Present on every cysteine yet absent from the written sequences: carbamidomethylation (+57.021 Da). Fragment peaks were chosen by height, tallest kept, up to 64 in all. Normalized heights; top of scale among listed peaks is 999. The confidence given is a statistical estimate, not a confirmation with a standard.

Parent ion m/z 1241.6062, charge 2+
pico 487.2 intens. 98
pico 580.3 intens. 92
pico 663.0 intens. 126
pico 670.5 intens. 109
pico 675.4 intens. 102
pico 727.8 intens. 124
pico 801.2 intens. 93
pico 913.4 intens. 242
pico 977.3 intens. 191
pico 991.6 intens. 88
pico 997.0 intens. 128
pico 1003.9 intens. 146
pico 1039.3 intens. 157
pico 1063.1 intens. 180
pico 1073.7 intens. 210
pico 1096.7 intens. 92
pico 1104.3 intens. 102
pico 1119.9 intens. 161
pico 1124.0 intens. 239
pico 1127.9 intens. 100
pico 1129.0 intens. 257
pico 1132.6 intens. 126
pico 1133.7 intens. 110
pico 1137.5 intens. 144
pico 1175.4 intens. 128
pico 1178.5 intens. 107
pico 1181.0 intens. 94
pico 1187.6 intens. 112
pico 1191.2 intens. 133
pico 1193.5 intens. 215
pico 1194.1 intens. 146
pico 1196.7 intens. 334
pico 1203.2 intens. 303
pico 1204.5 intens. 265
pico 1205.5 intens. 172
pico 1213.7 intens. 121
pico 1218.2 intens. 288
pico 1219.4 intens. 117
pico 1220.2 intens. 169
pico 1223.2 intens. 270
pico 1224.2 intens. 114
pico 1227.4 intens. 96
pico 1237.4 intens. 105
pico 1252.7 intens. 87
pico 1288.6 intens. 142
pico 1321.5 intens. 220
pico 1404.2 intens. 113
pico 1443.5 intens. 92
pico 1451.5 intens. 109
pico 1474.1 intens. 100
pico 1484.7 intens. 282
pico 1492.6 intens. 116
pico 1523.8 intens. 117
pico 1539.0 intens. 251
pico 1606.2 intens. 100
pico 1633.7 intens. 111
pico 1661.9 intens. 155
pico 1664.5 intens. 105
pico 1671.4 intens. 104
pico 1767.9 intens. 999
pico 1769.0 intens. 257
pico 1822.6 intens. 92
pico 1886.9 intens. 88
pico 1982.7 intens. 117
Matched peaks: 1321.5 [y11] | 1484.7 [y12] | 1767.9 [y14] | 1063.1 [y17++] | 487.2 [b4] | 1769.0 [y14 isotope]
Candidate sequences: {"EVEEEVPWYGIEQEYTLLQK": "90%"}
Modifications: none
Chemical formula: C114H168N24O38
Share of listed intensity explained: 19%
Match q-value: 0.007
From protein: Glutamine synthetase (KP509_21G070700, A0A8T2SBM8)
Location: 118-137
Measured neutral mass: 2481.198 Da

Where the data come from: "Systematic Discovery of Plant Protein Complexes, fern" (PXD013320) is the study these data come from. Species: Ceratopteris richardii. Experimental condition: run type: fraction series; material: frond extract; extract: native extract, size exclusion chromatography. Proteins were proteolysed with trypsin. The experiment used Orbitrap Fusion as its mass spectrometer. Fragments were measured at unit resolution, so match them within 0.5 m/z.